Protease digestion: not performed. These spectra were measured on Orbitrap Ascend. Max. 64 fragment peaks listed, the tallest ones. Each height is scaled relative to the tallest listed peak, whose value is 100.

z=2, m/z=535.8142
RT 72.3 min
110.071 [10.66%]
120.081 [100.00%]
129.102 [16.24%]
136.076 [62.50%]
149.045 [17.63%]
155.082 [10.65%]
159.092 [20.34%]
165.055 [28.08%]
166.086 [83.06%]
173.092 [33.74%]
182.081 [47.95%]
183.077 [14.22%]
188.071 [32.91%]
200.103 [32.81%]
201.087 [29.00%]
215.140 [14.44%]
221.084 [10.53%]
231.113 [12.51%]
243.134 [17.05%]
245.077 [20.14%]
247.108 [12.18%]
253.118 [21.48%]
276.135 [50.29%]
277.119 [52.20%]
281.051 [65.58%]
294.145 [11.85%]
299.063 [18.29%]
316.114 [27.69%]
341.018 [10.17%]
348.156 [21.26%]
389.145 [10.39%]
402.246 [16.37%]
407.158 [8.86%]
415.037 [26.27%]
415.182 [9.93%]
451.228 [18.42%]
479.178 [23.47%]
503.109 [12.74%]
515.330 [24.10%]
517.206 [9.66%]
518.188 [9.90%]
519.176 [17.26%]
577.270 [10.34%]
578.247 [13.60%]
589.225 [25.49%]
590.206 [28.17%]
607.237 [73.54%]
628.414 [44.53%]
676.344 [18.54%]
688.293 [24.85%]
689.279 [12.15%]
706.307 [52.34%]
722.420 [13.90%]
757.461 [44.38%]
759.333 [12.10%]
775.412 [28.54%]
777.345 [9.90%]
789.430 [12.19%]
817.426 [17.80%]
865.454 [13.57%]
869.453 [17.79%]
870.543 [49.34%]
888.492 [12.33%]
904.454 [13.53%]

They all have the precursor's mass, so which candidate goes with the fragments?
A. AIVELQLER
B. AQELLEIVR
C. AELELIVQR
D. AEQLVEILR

C.

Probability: 99%
Labelled peaks:
ion	m/z
a2	173.092
b2-H2O	183.077
b2	201.087
y3	402.246
y4	515.330
y5	628.414
y6	757.461
y7	870.543
Likely interfering peptide: QYDEAVAQF (2+), giving y1 166.086, y2 294.145, b3 407.158, b5 607.237, b6 706.307, b7 777.345